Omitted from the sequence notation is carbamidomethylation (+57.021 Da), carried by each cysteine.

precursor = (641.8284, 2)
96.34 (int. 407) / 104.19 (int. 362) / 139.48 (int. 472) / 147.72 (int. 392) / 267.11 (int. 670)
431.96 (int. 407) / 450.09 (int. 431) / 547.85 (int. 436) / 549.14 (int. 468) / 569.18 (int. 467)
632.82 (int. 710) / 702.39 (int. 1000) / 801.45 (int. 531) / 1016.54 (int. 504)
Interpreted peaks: 702.39 -> y6, 801.45 -> y7 +V, 1016.54 -> y9 +TN, 267.11 -> b2 +EH, 632.82 -> precursor-18^2
Top candidate: EHTNVSSPQKR
ID confidence: 0.90
PTMs: none; Calculated monoisotopic mass: 1281.6426 Da; Precursor mass error: -0.2 ppm; Intensity explained: 47%; Protein's organism: Bacillus atrophaeus; Neutral mass: 1281.642 Da; Order not shown by the fragments: E1-H2, T3-N4, S6-R11

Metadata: Taxonomy: Bacillus atrophaeus ATCC 9372. Recorded for this sample: strain: ATCC 9372; material: spores; extract: SDS-PAGE single band, trypsin digest. Protein digestion was performed with trypsin. The instrument in this experiment was Q Exactive HF.